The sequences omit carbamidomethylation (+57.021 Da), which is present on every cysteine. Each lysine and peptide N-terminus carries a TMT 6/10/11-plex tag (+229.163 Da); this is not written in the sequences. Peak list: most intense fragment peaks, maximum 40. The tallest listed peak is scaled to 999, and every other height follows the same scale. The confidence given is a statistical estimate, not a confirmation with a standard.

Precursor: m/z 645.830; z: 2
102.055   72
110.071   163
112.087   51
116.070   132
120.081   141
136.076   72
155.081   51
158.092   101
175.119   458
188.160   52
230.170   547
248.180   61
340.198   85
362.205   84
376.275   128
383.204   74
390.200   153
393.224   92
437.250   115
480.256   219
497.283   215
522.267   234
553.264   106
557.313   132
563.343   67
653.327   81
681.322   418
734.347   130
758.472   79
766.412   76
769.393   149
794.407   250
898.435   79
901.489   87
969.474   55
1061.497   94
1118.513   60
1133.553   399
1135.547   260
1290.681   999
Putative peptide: PTEPDEAFR (confidence 99%)
Formula: C54[13C]4H88N13[15N]O19
Share of listed intensity explained: 33%
Bonds covered: 5 of 8
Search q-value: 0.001
Source protein: Fibrillin-1 (FBN1, P35555)
Protein's organism: Homo sapiens
Termini: one end was not made by the enzyme
Assignments:
cleaved tag 230.170
y1 175.119
y4 522.267
b5 769.393
immonium F 120.081
b3 557.313
y6 734.347
y1-NH3 158.092
y3 393.224
b6 898.435
immonium E 102.055
b7 969.474
immonium R-NH3 112.087

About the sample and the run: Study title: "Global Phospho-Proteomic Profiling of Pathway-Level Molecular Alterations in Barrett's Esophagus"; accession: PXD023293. Derived from Homo sapiens. Recorded for this sample: material: esophageal biopsy; multiplexed: Barrett's esophagus, paired adjacent normal and non-Barrett's control biopsies. Proteolytic enzyme: trypsin. Spectra were acquired on Q Exactive HF-X. Fragments with a clear isotope pattern were recalculated as singly charged ions.